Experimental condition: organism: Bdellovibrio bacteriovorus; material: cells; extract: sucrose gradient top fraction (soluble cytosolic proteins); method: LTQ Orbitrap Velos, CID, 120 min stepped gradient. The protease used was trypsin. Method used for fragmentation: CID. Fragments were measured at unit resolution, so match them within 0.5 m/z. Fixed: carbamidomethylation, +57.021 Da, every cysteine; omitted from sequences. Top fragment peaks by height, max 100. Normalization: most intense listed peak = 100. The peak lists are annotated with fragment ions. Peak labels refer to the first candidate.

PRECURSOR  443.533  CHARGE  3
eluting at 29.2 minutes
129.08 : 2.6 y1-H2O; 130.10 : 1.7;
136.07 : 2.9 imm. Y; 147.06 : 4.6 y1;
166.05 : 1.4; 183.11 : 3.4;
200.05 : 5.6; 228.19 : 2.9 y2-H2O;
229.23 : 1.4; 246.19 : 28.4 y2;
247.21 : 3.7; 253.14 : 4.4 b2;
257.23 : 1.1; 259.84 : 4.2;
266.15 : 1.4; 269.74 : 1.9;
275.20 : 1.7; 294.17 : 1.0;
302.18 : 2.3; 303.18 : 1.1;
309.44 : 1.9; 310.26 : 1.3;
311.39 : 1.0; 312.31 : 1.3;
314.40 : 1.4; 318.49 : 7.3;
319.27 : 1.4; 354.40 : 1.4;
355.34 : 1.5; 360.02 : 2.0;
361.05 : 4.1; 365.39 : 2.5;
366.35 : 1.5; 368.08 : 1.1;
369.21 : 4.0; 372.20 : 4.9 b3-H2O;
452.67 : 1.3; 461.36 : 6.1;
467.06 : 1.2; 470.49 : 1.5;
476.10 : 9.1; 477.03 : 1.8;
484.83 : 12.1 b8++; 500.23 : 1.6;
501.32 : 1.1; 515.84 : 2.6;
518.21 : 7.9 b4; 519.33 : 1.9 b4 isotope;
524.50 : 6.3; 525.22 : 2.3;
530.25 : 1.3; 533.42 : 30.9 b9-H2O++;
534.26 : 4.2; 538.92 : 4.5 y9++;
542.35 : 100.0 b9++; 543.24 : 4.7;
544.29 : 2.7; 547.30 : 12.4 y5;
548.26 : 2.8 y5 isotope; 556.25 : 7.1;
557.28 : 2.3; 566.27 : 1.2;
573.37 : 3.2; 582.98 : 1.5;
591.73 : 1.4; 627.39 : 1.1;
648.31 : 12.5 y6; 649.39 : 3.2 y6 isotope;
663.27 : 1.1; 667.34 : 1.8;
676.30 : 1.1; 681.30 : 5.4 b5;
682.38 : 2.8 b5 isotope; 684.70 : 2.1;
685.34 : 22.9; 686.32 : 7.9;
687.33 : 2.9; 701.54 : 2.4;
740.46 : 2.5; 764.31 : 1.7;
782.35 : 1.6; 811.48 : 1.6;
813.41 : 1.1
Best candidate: DHHQYTADDVK, 0.99
PTMs: none
Elemental formula: C56H81N17O21
Theoretical neutral mass: 1327.5793 Da
Share of listed intensity explained: 58%
From protein: Tetraacyldisaccharide 4'-kinase (lpxK, Q6MMX4)
Residues: 270-280
Organism: Bdellovibrio bacteriovorus
Neutral mass: 1327.577 Da
Stretches of unproven order: D1-H2, H3-Q4, A7-D8